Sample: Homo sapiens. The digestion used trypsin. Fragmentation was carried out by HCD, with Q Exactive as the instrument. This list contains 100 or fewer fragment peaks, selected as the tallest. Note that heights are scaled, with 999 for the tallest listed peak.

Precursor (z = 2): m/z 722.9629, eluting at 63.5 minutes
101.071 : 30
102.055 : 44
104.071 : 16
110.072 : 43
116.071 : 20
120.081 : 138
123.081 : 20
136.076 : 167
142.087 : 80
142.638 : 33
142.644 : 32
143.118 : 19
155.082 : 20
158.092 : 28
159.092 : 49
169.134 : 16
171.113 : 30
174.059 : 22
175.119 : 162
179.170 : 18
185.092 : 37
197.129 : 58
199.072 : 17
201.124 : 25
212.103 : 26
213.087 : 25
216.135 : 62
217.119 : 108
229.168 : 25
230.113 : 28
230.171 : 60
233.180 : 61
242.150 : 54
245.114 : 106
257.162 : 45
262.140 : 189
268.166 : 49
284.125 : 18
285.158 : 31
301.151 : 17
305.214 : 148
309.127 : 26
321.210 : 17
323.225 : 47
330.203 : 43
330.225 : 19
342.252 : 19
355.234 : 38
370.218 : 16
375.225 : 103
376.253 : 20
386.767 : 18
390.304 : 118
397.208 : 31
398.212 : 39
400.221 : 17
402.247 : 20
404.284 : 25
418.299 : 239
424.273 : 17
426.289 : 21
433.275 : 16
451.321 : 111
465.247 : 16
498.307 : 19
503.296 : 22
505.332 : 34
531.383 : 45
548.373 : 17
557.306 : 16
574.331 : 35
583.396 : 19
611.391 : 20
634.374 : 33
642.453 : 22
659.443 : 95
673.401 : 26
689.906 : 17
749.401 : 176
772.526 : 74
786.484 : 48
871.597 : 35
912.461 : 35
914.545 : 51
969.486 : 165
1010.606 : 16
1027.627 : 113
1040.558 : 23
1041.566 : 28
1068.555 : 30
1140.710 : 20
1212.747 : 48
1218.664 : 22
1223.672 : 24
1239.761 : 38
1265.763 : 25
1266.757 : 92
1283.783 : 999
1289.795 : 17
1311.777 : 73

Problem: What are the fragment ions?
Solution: 175.119 y1, 402.247 y4, 503.296 y5, 574.331 y6, 673.401 y7, 786.484 y8, 914.545 y9, 1027.627 y10, 418.299 b1, 531.383 b2, 659.443 b3, 772.526 b4, 871.597 b5, 158.092 y1-NH3, 257.162 y2-NH3, 557.306 y6-NH3, 1010.606 y10-NH3, 390.304 a1, 212.103 ATG-H2O internal, 230.113 ATG internal, 301.151 ATGA internal, 355.234 LQL internal, 101.071 imm Q, 305.214 cleaved tag

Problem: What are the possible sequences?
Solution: [TMTpro]-ILQLVATGAVR, probability 99%